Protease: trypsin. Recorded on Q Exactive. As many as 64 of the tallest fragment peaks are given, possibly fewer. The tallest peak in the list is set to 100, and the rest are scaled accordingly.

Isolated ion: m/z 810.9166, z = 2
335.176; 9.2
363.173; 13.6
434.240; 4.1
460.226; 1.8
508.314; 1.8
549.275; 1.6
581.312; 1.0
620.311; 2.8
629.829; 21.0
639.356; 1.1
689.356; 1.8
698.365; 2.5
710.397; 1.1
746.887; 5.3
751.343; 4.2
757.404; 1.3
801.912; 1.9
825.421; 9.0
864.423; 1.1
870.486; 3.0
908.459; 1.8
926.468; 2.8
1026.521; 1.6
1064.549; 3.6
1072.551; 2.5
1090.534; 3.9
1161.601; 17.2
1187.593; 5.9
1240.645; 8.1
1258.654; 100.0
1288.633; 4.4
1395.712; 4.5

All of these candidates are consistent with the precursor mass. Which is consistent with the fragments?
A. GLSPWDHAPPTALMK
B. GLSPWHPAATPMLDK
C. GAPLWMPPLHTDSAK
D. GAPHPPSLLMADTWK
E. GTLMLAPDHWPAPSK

D

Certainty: confident
Assigned peaks:
- 363.173: b4
- 434.240: y3
- 460.226: b5
- 508.314: int. PPSLL
- 549.275: y4
- 581.312: y10(2+)
- 620.311: y5
- 629.829: y11(2+)
- 639.356: int. PPSLLM
- 689.356: y12-18(2+)
- 698.365: y12(2+)
- 746.887: y13(2+)
- 751.343: y6
- 757.404: b8
- 801.912: precursor-18(2+)
- 864.423: y7
- 870.486: b9
- 1064.549: y9
- 1072.551: b11
- 1161.601: y10
- 1187.593: b12
- 1240.645: y11-18
- 1258.654: y11
- 1288.633: b13
- 1395.712: y12